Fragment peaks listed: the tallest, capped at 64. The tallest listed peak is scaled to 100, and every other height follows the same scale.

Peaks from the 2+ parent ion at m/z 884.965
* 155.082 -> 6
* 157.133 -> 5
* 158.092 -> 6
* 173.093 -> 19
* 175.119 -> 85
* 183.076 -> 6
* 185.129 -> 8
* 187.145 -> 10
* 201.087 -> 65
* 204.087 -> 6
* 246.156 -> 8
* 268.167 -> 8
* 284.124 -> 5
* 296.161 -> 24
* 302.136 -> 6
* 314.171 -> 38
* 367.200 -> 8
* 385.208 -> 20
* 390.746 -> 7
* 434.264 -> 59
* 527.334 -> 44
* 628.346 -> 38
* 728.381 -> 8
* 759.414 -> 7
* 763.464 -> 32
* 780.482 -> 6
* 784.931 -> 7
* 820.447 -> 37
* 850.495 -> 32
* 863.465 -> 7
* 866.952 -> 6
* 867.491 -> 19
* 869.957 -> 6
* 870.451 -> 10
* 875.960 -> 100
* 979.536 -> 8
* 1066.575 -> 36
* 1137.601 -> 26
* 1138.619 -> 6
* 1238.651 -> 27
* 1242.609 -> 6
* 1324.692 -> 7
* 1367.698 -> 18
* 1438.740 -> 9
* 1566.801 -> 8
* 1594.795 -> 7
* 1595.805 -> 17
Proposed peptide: EALAETASESPRPALAR
How sure: 99%
Other possibilities: n/a
Calculated mass: 1767.9115 Da
Intensity explained: 86%
Cleavages seen: 10 of 16
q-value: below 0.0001
Protein match: Na(+)/H(+) exchange regulatory cofactor NHE-RF (NHERF1, F7C1X7)
Order not fixed by the main ion series: T6-E9, P11-R12, P13-L15
Annotated peaks:
* 155.082 -> 6 [?]
* 157.133 -> 5 [internal AL-28]
* 158.092 -> 6 [y1-17]
* 173.093 -> 19 [a2]
* 175.119 -> 85 [y1]
* 183.076 -> 6 [b2-18]
* 185.129 -> 8 [internal AL]
* 187.145 -> 10 [?]
* 201.087 -> 65 [b2]
* 204.087 -> 6 [?]
* 246.156 -> 8 [y2]
* 268.167 -> 8 [?]
* 284.124 -> 5 [internal AET-18]
* 296.161 -> 24 [b3-18]
* 302.136 -> 6 [internal AET]
* 314.171 -> 38 [b3]
* 367.200 -> 8 [b4-18]
* 385.208 -> 20 [b4]
* 390.746 -> 7 [?]
* 434.264 -> 59 [y8^2]
* 527.334 -> 44 [y5]
* 628.346 -> 38 [y12^2]
* 728.381 -> 8 [y14^2]
* 759.414 -> 7 [?]
* 763.464 -> 32 [y7-17]
* 780.482 -> 6 [y7]
* 784.931 -> 7 [y15^2]
* 820.447 -> 37 [y16^2]
* 850.495 -> 32 [y8-17]
* 863.465 -> 7 [?]
* 866.952 -> 6 [?]
* 867.491 -> 19 [?]
* 869.957 -> 6 [?]
* 870.451 -> 10 [?]
* 875.960 -> 100 [precursor-18^2]
* 979.536 -> 8 [y9-17]
* 1066.575 -> 36 [y10-17]
* 1137.601 -> 26 [y11-17]
* 1138.619 -> 6 [?]
* 1238.651 -> 27 [y12-17]
* 1242.609 -> 6 [b12]
* 1324.692 -> 7 [?]
* 1367.698 -> 18 [y13-17]
* 1438.740 -> 9 [y14-17]
* 1566.801 -> 8 [?]
* 1594.795 -> 7 [b16]
* 1595.805 -> 17 [?]

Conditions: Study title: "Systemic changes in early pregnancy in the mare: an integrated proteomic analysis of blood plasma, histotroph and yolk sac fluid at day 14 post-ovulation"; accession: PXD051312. The sample was taken from Equus caballus. Proteolysis: trypsin. Spectra were acquired by HCD fragmentation.